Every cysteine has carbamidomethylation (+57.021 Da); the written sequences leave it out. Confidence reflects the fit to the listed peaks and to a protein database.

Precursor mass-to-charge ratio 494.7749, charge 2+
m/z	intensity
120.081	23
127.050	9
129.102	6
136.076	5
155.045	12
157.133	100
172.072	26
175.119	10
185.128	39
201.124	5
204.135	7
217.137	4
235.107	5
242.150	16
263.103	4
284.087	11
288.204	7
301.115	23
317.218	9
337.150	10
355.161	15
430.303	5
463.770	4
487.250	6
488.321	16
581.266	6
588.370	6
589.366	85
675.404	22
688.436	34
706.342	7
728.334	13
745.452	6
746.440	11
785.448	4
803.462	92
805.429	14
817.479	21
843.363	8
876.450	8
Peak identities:
155.045	b2-NH3
172.072	b2
175.119	y1
284.087	b3-NH3
288.204	y2
301.115	b3
488.321	y4
589.366	y5
688.436	y6
817.479	y7
Suggested sequence: GNEVTSILR
Conf.: 0.99
Could also be: none in contention
Modified residues: none
Elemental formula: C41H73N13O15
Share of listed intensity explained: 34%
Cleavages seen: 6 of 8
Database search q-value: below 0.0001
Neutral mass: 987.535 Da

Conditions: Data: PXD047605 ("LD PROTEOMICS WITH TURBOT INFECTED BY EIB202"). Sample species: Scophthalmus maximus. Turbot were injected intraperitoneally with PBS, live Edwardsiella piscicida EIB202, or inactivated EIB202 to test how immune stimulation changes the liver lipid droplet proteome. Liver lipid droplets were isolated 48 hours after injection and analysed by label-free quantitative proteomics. Conditions of this sample: material: liver lipid droplets; time: 48 hours post-injection; treatment: PBS injection (control). Peptides were generated by digestion with trypsin. Fragmentation by HCD; spectra measured on Q Exactive HF.